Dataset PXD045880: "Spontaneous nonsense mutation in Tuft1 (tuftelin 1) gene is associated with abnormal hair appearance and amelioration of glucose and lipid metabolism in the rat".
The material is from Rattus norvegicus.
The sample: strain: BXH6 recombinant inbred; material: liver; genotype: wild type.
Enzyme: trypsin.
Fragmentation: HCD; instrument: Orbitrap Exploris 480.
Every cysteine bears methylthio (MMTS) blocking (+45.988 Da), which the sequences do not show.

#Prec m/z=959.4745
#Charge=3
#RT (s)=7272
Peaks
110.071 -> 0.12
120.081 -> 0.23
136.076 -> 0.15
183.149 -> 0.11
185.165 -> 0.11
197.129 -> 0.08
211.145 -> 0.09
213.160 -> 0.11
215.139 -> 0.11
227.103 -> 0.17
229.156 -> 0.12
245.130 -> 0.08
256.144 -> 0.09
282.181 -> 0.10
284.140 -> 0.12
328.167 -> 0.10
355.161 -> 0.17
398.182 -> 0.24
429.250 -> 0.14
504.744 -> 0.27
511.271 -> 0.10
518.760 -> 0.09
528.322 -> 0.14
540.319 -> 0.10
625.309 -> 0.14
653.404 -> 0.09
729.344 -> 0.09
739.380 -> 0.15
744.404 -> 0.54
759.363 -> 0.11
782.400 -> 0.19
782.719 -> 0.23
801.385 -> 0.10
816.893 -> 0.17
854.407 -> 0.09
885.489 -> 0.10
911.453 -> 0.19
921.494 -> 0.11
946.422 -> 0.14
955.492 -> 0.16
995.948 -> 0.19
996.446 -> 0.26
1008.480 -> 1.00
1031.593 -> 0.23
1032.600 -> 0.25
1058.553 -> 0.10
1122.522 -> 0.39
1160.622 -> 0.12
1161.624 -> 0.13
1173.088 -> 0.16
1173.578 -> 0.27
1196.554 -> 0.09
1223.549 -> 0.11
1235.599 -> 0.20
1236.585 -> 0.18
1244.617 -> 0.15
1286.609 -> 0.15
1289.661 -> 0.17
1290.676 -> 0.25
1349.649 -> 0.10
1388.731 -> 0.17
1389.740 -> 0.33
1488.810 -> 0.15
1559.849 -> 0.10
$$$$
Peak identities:
| m/z | ion |
|---|---|
| 1008.480 | y10 |
| 1122.522 | y11 |
| 504.744 | y10++ |
| 398.182 | PWN internal |
| 120.081 | F immonium |
| 1235.599 | y12 |
| 816.893 | y15++ |
| 1244.617 | b11 |
| 136.076 | Y immonium |
| 739.380 | y7 |
| 625.309 | PWNLN internal |
| 213.160 | b2 |
| 185.165 | a2 |
| 759.363 | y14-H2O++ |
| 1349.649 | y13 |
| 511.271 | PWNL internal |
| 540.319 | b5 |
| 1058.553 | b9 |
| 653.404 | b6 |
| 854.407 | y8 |
Proposed sequence: VLQQALEEFGEPWNLNPGDGAFYGPK [90%]
Precursor error: +6.9 ppm
Explained intensity: 36%
Protein match: Threonine--tRNA ligase, mitochondrial (Tars2, Q68FW7)
Organism: Rattus norvegicus
Precursor neutral mass: 2875.402 Da
Order taken from the database: V1-L2, Q3-A5, E7-F9, G10-E11, P12-W13, P17-G18, G20-K26